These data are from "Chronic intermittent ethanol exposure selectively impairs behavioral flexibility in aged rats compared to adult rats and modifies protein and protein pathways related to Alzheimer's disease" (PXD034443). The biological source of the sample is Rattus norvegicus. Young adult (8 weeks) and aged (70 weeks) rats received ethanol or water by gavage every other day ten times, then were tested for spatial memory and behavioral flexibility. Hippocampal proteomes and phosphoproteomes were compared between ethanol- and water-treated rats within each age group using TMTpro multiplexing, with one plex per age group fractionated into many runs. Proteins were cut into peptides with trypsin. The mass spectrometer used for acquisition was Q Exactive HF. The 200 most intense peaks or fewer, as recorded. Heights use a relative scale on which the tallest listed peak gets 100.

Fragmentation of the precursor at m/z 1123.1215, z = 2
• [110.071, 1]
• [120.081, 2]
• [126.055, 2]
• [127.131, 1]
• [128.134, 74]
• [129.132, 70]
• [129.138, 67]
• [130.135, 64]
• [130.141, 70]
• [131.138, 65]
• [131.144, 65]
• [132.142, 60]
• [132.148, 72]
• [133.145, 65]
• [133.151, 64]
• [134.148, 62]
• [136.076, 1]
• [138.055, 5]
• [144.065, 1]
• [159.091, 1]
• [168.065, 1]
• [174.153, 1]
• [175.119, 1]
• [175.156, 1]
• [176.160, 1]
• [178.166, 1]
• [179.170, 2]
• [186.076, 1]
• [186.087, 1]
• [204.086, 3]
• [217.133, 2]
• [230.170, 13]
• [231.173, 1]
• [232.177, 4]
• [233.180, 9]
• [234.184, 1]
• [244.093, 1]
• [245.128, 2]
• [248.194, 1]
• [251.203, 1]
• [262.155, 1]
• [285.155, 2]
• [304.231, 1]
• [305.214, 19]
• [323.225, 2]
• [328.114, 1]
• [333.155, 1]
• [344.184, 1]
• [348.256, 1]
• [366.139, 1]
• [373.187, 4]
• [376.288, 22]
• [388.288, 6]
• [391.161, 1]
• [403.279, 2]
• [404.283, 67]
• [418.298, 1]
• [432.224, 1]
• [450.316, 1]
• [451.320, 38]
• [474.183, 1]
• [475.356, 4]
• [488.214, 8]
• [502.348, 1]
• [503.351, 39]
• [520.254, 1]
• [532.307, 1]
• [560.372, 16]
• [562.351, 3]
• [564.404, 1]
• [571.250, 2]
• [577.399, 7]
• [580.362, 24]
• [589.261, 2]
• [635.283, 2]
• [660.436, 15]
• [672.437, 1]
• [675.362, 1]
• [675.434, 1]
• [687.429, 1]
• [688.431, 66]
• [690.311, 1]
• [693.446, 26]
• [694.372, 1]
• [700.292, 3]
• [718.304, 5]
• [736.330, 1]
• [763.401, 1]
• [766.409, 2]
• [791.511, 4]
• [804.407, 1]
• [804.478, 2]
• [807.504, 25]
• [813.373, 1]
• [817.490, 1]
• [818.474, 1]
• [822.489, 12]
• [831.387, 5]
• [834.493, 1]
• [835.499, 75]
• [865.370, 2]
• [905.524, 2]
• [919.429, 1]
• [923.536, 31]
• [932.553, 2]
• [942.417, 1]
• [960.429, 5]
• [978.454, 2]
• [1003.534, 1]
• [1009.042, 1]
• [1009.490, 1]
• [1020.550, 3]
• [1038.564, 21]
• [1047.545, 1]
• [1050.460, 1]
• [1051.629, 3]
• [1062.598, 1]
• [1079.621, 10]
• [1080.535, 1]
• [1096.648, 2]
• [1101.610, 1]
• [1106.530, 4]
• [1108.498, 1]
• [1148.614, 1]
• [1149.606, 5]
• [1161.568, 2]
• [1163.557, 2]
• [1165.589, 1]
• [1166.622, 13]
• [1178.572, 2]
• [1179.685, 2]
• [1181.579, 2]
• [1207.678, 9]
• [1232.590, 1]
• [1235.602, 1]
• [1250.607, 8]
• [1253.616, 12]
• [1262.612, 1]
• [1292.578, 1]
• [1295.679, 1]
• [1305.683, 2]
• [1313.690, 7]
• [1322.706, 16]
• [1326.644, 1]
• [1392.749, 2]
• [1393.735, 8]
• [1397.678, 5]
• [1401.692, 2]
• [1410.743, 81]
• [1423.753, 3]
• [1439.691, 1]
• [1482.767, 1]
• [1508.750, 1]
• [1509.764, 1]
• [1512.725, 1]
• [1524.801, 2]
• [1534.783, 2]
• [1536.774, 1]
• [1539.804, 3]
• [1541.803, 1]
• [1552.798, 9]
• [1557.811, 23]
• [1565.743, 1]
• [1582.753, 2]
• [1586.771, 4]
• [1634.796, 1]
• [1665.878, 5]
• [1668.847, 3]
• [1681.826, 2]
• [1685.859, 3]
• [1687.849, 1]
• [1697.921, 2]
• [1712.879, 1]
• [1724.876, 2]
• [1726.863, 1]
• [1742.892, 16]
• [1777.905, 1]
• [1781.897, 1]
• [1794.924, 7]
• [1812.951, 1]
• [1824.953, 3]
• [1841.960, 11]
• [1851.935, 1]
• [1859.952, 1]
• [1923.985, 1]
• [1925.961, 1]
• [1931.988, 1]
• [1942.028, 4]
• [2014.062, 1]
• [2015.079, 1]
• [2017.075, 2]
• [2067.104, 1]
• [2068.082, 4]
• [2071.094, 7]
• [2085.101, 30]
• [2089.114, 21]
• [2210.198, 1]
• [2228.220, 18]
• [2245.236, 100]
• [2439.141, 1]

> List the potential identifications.
[TMTpro]-VVGQFPFQDTELEK[TMTpro]
Estimated probability: 0.99

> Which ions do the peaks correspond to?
[(2245.236, "precursor"), (1410.743, "y9"), (835.499, "b5"), (128.134, "reporter"), (132.148, "reporter"), (130.141, "reporter"), (129.132, "reporter"), (129.138, "reporter"), (404.283, "b1"), (688.431, "b4"), (133.145, "reporter"), (131.144, "reporter"), (131.138, "reporter"), (133.151, "reporter"), (130.135, "reporter"), (134.148, "reporter"), (132.142, "reporter"), (503.351, "b2"), (451.320, "y1"), (923.536, "y5"), (693.446, "y3"), (807.504, "a5"), (580.362, "y2"), (1557.811, "y10"), (376.288, "a1"), (1038.564, "y6"), (305.214, "cleaved tag"), (560.372, "b3"), (1322.706, "b9"), (1742.892, "y12"), (660.436, "a4"), (1166.622, "y7"), (822.489, "y4"), (1841.960, "y13"), (1079.621, "b7"), (1552.798, "b11"), (1207.678, "b8"), (488.214, "PFQD internal"), (1313.690, "y8"), (1794.924, "b13"), (1665.878, "b12"), (718.304, "PFQDTE internal"), (1149.606, "y7-NH3"), (373.187, "QFP internal"), (475.356, "a2"), (1423.753, "b10"), (1668.847, "y11-NH3"), (1051.629, "a7"), (1539.804, "y10-H2O"), (1020.550, "y6-H2O"), (1685.859, "y11"), (562.351, "y2-H2O"), (285.155, "VGQ internal"), (1724.876, "y12-H2O"), (120.081, "F immonium"), (589.261, "PFQDT internal"), (804.478, "y4-H2O"), (217.133, "FP-CO internal"), (932.553, "b6"), (905.524, "y5-H2O"), (245.128, "FP internal"), (1179.685, "a8"), (1524.801, "a11"), (1305.683, "b9-NH3"), (1534.783, "b11-H2O"), (1148.614, "y7-H2O"), (818.474, "b5-NH3"), (1777.905, "b13-NH3"), (186.087, "GQ internal"), (1295.679, "y8-H2O"), (432.224, "VGQF internal"), (520.254, "QFPF internal"), (817.490, "b5-H2O"), (1062.598, "b7-NH3"), (333.155, "GQF internal"), (127.131, "reporter"), (244.093, "QD internal"), (474.183, "QDTE internal"), (675.434, "y3-H2O"), (344.184, "TEL internal"), (391.161, "FQD internal")]

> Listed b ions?
b1, b2, b3, b4, b5, b6, b7, b8, b9, b10, b11, b12 and b13.